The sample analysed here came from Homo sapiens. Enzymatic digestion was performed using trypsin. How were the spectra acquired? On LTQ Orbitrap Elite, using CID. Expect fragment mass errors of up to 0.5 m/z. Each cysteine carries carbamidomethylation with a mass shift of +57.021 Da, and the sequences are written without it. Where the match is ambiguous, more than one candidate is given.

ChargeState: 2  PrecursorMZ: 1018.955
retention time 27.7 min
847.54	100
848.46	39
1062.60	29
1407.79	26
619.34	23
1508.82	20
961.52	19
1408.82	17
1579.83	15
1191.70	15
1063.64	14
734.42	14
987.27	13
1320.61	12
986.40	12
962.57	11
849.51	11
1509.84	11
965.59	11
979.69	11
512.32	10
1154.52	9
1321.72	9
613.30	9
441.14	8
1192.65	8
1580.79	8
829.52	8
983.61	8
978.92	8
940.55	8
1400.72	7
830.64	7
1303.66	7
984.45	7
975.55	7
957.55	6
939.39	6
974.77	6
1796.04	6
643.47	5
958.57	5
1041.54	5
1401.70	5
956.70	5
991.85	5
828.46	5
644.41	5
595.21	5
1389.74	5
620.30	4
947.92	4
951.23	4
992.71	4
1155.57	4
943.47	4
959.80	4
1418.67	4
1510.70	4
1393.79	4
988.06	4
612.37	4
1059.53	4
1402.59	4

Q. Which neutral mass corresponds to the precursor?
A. 2035.895 Da. Working: subtract the proton mass 1.00728 from the m/z, then multiply by 2.

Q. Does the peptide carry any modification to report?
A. No.

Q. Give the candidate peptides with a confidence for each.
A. QNSGAATSEETLNDSLEDR (0.99)

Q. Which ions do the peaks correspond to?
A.
441.14: b5-NH3
512.32: b6-NH3
612.37: b7-H2O
613.30: b7-NH3
619.34: y5
620.30: y5 isotope
734.42: y6
828.46: b9-H2O
829.52: b9-NH3
848.46: y7
849.51: y7 isotope
943.47: y8-H2O
957.55: b10-H2O
961.52: y8
962.57: y8 isotope
975.55: b10
1059.53: b11-NH3
1062.60: y9
1063.64: y9 isotope
1191.70: y10
1192.65: y10 isotope
1320.61: y11
1321.72: y11 isotope
1389.74: y12-H2O
1400.72: b14-H2O
1407.79: y12
1408.82: y12 isotope
1418.67: b14
1508.82: y13
1509.84: y13 isotope
1579.83: y14
1580.79: y14 isotope

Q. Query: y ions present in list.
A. y5, y6, y7, y8, y9, y10, y11, y12, y13 and y14.

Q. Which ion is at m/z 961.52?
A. mz=961.52; ion=y8; description=the last 8 residues (LNDSLEDR), charge 1+

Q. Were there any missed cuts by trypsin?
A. Missed sites: 0.